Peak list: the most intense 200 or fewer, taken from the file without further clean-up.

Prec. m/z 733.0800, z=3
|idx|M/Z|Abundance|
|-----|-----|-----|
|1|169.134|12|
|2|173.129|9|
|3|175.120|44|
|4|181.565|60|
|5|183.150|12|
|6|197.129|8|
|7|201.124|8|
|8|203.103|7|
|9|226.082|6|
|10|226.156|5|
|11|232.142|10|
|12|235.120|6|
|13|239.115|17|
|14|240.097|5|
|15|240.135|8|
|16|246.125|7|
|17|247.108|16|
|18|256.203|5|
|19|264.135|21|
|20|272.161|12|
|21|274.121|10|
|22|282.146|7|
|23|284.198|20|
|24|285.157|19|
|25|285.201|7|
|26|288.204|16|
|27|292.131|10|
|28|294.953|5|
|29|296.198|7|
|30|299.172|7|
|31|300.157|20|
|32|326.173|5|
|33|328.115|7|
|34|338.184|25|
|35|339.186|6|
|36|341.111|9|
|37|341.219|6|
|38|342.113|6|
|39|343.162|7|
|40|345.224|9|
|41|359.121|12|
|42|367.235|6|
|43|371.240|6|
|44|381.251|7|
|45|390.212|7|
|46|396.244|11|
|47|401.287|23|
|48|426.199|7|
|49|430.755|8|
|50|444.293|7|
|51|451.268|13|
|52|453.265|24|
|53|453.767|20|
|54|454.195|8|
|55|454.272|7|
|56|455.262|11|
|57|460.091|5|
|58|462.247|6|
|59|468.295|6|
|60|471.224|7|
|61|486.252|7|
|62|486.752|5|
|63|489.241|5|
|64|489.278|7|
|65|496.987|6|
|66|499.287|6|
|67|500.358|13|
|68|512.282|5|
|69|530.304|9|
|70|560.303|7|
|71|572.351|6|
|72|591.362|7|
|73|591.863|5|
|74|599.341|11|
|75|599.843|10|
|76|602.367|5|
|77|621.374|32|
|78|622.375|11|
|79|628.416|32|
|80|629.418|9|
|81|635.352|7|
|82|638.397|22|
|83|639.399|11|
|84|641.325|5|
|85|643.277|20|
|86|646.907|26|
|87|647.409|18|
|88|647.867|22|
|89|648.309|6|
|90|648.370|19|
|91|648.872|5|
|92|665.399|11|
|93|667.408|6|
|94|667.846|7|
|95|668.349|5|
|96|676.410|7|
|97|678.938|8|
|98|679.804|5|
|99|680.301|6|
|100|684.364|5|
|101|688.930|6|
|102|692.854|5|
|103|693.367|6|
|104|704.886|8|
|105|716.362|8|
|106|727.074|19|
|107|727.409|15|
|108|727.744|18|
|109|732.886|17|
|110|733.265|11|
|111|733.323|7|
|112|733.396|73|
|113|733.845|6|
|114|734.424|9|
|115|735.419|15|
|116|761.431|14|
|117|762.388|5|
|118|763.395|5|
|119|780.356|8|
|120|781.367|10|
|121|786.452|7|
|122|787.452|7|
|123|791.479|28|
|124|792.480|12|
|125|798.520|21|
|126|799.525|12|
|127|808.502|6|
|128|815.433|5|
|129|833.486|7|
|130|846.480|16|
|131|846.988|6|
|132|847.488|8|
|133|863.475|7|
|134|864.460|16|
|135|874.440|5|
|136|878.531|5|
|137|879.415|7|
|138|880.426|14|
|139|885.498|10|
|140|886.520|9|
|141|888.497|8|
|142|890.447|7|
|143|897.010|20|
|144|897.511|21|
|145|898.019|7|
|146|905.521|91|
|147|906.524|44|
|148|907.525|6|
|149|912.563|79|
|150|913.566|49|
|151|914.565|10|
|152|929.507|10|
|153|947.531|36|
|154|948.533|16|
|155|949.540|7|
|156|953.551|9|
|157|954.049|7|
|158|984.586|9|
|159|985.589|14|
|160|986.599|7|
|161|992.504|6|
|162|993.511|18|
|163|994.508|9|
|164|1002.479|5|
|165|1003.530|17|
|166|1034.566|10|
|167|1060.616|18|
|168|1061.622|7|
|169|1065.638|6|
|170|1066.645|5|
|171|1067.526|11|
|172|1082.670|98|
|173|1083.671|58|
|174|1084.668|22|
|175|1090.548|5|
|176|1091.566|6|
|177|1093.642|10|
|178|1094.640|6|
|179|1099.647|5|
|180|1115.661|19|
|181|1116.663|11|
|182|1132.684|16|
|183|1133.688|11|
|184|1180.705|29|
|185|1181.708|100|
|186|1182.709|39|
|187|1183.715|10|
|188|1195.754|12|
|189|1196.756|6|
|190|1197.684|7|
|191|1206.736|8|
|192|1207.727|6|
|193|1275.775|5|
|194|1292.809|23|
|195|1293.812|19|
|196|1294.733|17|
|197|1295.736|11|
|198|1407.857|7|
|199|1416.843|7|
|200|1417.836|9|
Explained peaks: y1 +R at 175.120 | y3 +PV at 371.240 | y5 +TY at 635.352 | y7 +VV at 833.486 | y8 +N at 947.531 | y9 +I at 1060.616 | y10 +H at 1197.684 | y10^2 at 599.341 | y11 +P at 1294.733 | y11^2 at 647.867 | y12^2 +N at 704.886 | y13^2 +L at 761.431 | y14^2 +K[+42.0106] at 846.480 | y15^2 +T at 897.010 | y16^2 +I at 953.551 | b2 +QY at 292.131 | y15-NH3^2 at 888.497 | b2-H2O at 274.121 | b4-NH3 at 489.241 | b9-H2O^2 at 560.303 | b17-NH3^2 at 1003.530 | a2 at 264.135 | precursor-H2O^3 at 727.074 | y10^2 isotope at 599.843 | y11^2 isotope at 648.370 | y11^2 2nd isotope at 648.872 | precursor-H2O^3 isotope at 727.409 | precursor-H2O^3 2nd isotope at 727.744 | y14^2 isotope at 846.988 | y14^2 2nd isotope at 847.488 | y15^2 isotope at 897.511 | y15^2 2nd isotope at 898.019 | y8 isotope at 948.533 | y8 2nd isotope at 949.540 | y16^2 isotope at 954.049 | y9 isotope at 1061.622 | y11 isotope at 1295.736
Leading candidate: QYITK[+42.0106]LNPHINVVTYPVR
Estimated probability: 99%
Modified residues: acetylation on K5 | Molecular formula: C102H161N27O27 | Calculated mass: 2196.2055 Da | Mass error: +5.8 ppm | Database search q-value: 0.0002 | Protein match: Adenylyltransferase and sulfurtransferase UBA4 (UBA4, P38820) | Protein positions: 128-145 | Order not fixed by the main ion series: Q1-Y2, T14-Y15, P16-V17

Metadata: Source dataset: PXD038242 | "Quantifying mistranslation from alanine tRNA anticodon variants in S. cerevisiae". Sampled organism(s): Saccharomyces cerevisiae. Sample conditions: material: cells; medium: medium lacking leucine and uracil. Digest: trypsin. Mass spectrometer Orbitrap Eclipse, fragmentation HCD.